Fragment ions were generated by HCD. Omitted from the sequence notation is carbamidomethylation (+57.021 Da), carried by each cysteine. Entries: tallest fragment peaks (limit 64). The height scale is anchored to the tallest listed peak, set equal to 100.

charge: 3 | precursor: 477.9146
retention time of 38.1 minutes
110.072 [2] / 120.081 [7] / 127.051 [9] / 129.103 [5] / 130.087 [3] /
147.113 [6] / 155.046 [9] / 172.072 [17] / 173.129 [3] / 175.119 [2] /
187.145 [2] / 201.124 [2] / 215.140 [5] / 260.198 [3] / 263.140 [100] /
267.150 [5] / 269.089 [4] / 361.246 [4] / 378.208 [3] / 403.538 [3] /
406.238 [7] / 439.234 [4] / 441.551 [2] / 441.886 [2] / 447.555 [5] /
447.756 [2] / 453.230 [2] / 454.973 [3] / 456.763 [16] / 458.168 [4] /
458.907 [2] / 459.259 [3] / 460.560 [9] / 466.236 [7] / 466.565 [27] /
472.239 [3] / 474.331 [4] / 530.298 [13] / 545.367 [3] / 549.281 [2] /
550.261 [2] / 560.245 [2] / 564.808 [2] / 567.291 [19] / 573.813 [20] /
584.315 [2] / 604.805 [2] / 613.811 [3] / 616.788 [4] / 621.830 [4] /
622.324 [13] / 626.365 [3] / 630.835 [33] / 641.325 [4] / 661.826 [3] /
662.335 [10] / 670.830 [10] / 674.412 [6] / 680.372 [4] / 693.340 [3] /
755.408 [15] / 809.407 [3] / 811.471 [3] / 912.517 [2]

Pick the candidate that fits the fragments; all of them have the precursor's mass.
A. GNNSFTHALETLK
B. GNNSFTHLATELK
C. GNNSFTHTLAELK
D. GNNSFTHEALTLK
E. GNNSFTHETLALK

Choice D, GNNSFTHEALTLK.

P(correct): 99%
Peak identities:
110.07: H immonium
120.08: F immonium
129.10: y1-H2O
130.09: y1-NH3
147.11: y1
155.05: b2-NH3
172.07: b2
260.20: y2
269.09: b3-NH3
361.25: y3
406.24: y7 2+
447.76: y8-H2O 2+
456.76: y8 2+
458.91: y12 3+
472.24: precursor-NH3 3+
474.33: y4
530.30: y9 2+
545.37: y5
564.81: y10-H2O 2+
573.81: y10 2+
621.83: y11-H2O 2+
622.32: y11-NH3 2+
630.84: y11 2+
674.41: y6
811.47: y7
912.52: y8